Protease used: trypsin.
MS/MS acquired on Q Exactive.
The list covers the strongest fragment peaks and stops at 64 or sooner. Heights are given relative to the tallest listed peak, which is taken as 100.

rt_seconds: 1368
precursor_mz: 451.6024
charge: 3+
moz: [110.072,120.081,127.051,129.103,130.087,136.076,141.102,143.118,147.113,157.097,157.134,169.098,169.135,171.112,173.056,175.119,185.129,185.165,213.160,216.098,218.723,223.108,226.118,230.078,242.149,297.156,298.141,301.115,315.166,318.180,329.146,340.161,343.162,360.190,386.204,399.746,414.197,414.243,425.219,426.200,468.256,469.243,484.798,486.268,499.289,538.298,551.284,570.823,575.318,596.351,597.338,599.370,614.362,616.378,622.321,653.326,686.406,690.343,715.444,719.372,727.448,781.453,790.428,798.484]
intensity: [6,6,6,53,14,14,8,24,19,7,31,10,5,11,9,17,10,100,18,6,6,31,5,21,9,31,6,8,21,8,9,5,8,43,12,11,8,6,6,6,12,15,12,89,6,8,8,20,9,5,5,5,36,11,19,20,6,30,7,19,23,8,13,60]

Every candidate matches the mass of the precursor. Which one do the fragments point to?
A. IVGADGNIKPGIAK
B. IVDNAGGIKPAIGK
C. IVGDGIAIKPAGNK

C fits best. In terms of matched b and y ions, the counts are 3 for A, 3 for B and 10 for C.

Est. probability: 0.99
Interpreted peaks: 147.113 -> y(1), 318.180 -> y(3), 486.268 -> y(5), 614.362 -> y(6), 727.448 -> y(7), 798.484 -> y(8), 399.746 -> y(8)^2+, 484.798 -> y(10)^2+, 570.823 -> y(12)^2+, 213.160 -> b(2), 129.103 -> y(1)-H2O, 130.087 -> y(1)-NH3, 469.243 -> y(5)-NH3, 597.338 -> y(6)-NH3, 781.453 -> y(8)-NH3, 185.165 -> a(2), 141.102 -> internal PA-CO, 143.118 -> internal GI-CO, 157.097 -> internal VG, 157.134 -> internal IA-CO, 169.098 -> internal PA, 171.112 -> internal GI, 173.056 -> internal GD, 185.129 -> internal IA, 226.118 -> internal PAG, 230.078 -> internal GDG, 242.149 -> internal GIA, 329.146 -> internal VGDG, 340.161 -> internal PAGN, 343.162 -> internal GDGI